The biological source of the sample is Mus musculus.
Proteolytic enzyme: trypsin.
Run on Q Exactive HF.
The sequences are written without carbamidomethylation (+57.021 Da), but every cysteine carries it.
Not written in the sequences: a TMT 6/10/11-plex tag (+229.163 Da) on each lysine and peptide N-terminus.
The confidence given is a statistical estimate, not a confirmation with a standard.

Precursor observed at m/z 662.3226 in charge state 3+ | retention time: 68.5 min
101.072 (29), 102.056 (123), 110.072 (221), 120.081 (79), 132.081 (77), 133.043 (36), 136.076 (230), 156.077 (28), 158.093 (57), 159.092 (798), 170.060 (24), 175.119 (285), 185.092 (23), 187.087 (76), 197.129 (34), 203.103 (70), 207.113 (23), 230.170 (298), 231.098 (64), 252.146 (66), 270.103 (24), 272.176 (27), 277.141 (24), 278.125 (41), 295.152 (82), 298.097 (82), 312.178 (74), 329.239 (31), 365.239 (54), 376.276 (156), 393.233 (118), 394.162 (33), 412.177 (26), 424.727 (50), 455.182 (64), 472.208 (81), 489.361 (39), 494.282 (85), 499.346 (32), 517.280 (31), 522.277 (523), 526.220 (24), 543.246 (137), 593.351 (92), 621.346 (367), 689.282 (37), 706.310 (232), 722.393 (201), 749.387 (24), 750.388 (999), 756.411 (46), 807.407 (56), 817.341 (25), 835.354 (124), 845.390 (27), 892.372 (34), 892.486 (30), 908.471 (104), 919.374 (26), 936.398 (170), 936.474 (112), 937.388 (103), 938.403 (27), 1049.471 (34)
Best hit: YEVEWITEYACHR [99%]
Modifications: only the fixed ones
Mass error: +5.4 ppm
Bond coverage: 12 of 12
Taxon: Mus musculus
Order not fixed by the main ion series: none
Labelled peaks:
102.056 Imm-E
110.072 Imm-H
133.043 Imm-C(cam)
136.076 Imm-Y
158.093 y1-NH3
159.092 Imm-W
175.119 y1
203.103 TE-CO internal
230.170 tag ion
231.098 TE internal
270.103 CH-CO internal
295.152 y2-NH3
298.097 CH internal
312.178 y2
365.239 a1
393.233 b1
394.162 TEY internal
455.182 y3-NH3
472.208 y3
494.282 a2
522.277 b2
526.220 y4-NH3
543.246 y4
593.351 a3
621.346 b3
689.282 y5-NH3
706.310 y5
722.393 a4
750.388 b4
817.341 y6-H2O
835.354 y6
908.471 a5
919.374 y7-NH3
936.398 y7
936.474 b5